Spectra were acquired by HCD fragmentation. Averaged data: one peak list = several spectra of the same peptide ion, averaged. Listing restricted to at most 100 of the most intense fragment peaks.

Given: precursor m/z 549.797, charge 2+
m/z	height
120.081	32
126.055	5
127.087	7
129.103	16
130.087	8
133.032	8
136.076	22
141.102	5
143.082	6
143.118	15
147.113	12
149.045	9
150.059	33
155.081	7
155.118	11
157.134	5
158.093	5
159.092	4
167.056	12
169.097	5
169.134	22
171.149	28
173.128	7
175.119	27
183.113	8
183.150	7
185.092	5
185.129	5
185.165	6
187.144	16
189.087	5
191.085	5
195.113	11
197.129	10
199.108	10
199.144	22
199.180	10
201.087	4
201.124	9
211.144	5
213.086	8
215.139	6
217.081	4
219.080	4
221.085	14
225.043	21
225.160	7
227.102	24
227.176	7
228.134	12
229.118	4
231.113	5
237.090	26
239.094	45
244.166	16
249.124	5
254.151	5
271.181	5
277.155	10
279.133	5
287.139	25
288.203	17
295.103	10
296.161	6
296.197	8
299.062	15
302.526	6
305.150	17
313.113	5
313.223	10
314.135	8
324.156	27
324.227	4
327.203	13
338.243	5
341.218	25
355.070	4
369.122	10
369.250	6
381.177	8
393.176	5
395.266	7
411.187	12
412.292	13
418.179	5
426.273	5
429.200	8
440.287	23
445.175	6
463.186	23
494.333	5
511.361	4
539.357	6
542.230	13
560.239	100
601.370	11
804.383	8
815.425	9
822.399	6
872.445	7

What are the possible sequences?
VVAVGLPPESM, probability 0.99

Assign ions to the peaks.
| m/z | ion |
|---|---|
| 150.059 | y(1) |
| 237.090 | y(2) |
| 463.186 | y(4) |
| 560.239 | y(5) |
| 199.144 | b(2) |
| 369.250 | b(4) |
| 426.273 | b(5) |
| 539.357 | b(6) |
| 219.080 | y(2)-H2O |
| 445.175 | y(4)-H2O |
| 542.230 | y(5)-H2O |
| 171.149 | a(2) |
| 511.361 | a(6) |
| 228.134 | AVG internal |
| 314.135 | PES internal |
| 324.156 | PPE internal |
| 327.203 | VAVG internal |
| 341.218 | AVGL internal |
| 411.187 | PPES internal |

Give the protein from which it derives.
Alcohol dehydrogenase, propanol-preferring (adhP, P39451), residues 255 to 265.

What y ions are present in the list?
y1, y2, y4 and y5.

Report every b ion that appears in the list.
b2, b4, b5 and b6.

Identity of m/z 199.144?
m/z: 199.144 | Ion: b(2) | Description: the first 2 residues (VV), charge 1+